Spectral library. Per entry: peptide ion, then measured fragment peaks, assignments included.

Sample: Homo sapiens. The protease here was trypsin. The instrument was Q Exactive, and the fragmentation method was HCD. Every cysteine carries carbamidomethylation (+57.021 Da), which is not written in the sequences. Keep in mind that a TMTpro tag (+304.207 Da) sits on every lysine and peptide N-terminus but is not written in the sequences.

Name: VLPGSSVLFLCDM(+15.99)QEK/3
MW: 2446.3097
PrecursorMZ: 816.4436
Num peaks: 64
101.071 26 imm Q
120.081 301 imm F
139.050 29
155.081 40 int(PG)
182.045 38
224.103 52 int(PGS-H2O)
230.170 70
233.165 96 int(LF-CO)
233.180 31
242.114 34 int(PGS)
261.160 70 int(LF)
263.070 32 int(DM(+15.99))
276.065 76 int(CD)
276.101 24 int(M(+15.99)Q)
293.124 166
305.214 131 tag ion
307.713 35
311.135 78
336.224 60
359.102 30
370.735 32
376.288 98 a1
379.740 32
388.288 58
389.149 36 int(LCD)
403.277 27
404.283 482 b1
405.246 217
410.203 36
414.251 163
423.100 57 int(CDM(+15.99))
423.256 31
440.782 32
450.316 24
451.320 447 y1
463.785 210
472.791 32
489.372 32 a2
516.364 57
517.367 999 b2
541.298 37 int(PGSSVL)
562.352 48 y2-H2O
580.363 282 y2
671.441 119 b4
691.394 110 y3-NH3
708.421 125 y3
740.462 77 b5-H2O
758.473 89 b5
791.458 90 y4-CH4SO
826.493 26
827.495 513 b6-H2O
845.505 366 b6
855.456 45 y4
906.485 89 y5-CH4SO
916.580 47 a7
926.563 82 b7-H2O
944.574 286 b7
970.484 46 y5
1057.658 157 b8
1066.516 112 y6-CH4SO
1130.513 50 y6
1179.602 51 y7-CH4SO
1204.727 44 b9
1326.670 24 y8-CH4SO
Est. probability: 99%

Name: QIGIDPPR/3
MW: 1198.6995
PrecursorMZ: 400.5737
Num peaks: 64
101.024 47
104.071 43
110.071 151
112.087 66 imm R-NH3
114.103 48
115.087 56
116.071 134
120.081 299
136.062 57
136.076 356
143.118 162
158.092 127 y1-NH3
162.041 45
171.113 64
175.119 892 y1
183.149 91
199.180 210
201.123 113
212.139 57
229.118 117
229.129 63
230.170 61
248.193 42
255.145 101 y2-NH3
257.161 80
267.134 75
269.124 48
272.171 164 y2
286.151 73
288.203 113
303.177 86
304.161 150
305.214 279 tag ion
321.209 55
322.241 173
345.224 66
348.256 47
351.214 97 y3-H2O
352.197 95 y3-NH3
369.224 999 y3
376.251 204
380.218 47
388.251 54
392.246 180
405.278 210 a1
416.262 145
420.241 99
432.270 47
433.273 878 b1
451.320 71
452.250 138
458.308 175
477.298 54
477.335 41
496.287 60
505.294 447
505.330 62
513.314 504
546.357 80 b2
548.336 87
573.335 310
576.331 294
603.378 210 b3
686.419 89
Est. probability: 98%